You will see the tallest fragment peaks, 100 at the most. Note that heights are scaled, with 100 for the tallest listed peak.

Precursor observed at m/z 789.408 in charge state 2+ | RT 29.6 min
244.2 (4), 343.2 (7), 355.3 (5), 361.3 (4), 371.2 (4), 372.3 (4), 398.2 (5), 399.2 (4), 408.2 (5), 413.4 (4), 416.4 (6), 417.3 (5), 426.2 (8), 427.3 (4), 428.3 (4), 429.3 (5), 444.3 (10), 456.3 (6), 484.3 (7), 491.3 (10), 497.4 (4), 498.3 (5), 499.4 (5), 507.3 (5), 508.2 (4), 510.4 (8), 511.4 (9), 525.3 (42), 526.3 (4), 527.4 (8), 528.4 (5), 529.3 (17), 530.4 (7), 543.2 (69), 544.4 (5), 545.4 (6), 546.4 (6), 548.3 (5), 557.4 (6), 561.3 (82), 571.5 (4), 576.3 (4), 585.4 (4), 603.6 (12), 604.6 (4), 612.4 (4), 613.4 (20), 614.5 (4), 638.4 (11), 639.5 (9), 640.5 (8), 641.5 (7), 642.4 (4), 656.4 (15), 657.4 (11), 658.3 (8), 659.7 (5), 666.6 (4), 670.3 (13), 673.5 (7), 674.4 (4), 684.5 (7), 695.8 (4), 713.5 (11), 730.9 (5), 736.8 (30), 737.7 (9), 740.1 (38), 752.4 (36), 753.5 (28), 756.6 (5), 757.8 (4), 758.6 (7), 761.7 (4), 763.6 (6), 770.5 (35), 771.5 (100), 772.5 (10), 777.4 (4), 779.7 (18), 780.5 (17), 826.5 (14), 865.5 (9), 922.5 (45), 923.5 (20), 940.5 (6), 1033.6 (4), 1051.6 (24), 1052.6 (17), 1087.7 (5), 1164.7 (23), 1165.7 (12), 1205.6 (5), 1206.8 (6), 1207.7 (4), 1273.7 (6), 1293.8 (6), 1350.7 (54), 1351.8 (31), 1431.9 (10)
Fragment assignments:
ion	m/z
y5	491.3
y7 +NF	752.4
y8 +I	865.5
y9 +G	922.5
y10 +E	1051.6
y11 +L	1164.7
y12 +E	1293.8
y13 +G	1350.7
y14 2+ +K	740.1
b5	527.4
b6 +E	656.4
b7 +G	713.5
b8 +I	826.5
b9 +N	940.5
b10 +F	1087.7
b12 +GE	1273.7
b14 +SA	1431.9
y4-H2O	416.4
y10-H2O	1033.6
b5-NH3	510.4
y6 or b6-H2O	638.4
y10 M+1	1052.6
y11 M+1	1165.7
y13 M+1	1351.8
Peptide: VKGELEGINFGESAK
Estimated probability: 99%
Explained intensity: 32%
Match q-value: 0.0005
Protein's organism: Bacillus subtilis
Precursor neutral mass: 1576.801 Da
Peptide ends: one end was not made by the enzyme

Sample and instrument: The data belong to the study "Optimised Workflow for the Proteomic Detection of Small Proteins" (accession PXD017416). Sample species: Bacillus subtilis subsp. subtilis str. 168. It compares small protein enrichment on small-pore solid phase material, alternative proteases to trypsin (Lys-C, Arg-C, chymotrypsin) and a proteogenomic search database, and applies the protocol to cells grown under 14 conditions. The sample: strain: 168 trp+; material: cells (intracellular proteins); extract: Lys-C digest; method: LTQ Orbitrap Elite, CID. Peptides were generated by digestion with trypsin. Fragmentation was carried out by CID. Low-resolution MS/MS; allow 0.5 m/z on fragment masses.